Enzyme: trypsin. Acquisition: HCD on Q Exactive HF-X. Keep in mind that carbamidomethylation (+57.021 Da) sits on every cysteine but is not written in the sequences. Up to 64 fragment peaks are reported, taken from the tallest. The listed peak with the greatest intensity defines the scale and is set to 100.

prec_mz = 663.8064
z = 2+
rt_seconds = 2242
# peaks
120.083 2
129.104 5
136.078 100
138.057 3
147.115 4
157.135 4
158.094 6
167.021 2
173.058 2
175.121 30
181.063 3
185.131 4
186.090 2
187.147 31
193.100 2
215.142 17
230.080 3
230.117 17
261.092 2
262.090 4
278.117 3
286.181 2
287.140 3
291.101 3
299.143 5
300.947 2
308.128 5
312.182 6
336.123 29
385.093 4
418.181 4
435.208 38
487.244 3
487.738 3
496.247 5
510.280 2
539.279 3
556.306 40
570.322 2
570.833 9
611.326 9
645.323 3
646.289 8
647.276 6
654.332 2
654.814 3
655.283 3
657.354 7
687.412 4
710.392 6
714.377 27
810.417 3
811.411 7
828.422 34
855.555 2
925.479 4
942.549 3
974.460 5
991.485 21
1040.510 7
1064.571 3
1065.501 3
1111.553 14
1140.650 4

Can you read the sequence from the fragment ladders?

The precursor at m/z 663.8064, charge 2+, has a neutral mass of 1325.598 Da.

y series, C-terminal end first, starting from the mass of water plus a proton (19.018):
y1 175.121: +156.103 = R
y2 312.182: +137.061 = H
y4 556.306: +244.124 = possibly F + P, or L/I + M (order not shown)
y5 657.354: +101.048 = T
y6 714.377: +57.023 = G
y7 828.422: +114.045 = N
y8 991.485: +163.063 = Y
MH+ exceeds the last y ion by 335.12, corresponding to a gap, left open

b series, read from the N-terminus, beginning at a proton (1.007):
b2 173.058: +172.051 = possibly D + G (order not shown)
b3 336.123: +163.065 = Y

What the steps support is {172.051}YYNGT{244.124}HR; they leave the rest open.

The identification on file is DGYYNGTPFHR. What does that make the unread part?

Gap 172.051 -> DG (172.048)
Gap 244.124 -> PF (244.121)
Its calculated mass is 1325.579 Da, and the precursor gives 1325.598.

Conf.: 0.99
Assigned peaks:
| m/z | ion |
|---|---|
| 136.078 | immonium Y |
| 556.306 | y4 |
| 828.422 | y7 |
| 175.121 | y1 |
| 336.123 | b3 |
| 714.377 | y6 |
| 991.485 | y8 |
| 657.354 | y5 |
| 158.094 | y1-NH3 |
| 312.182 | y2 |
| 974.460 | y8-NH3 |
| 496.247 | y8(2+) |
| 308.128 | a3 |
| 539.279 | y4-NH3 |
| 487.738 | y8-NH3(2+) |
| 278.117 | internal YN |
| 487.244 | y8-H2O(2+) |
| 810.417 | y7-H2O |
| 173.058 | b2 |
| 120.083 | immonium F |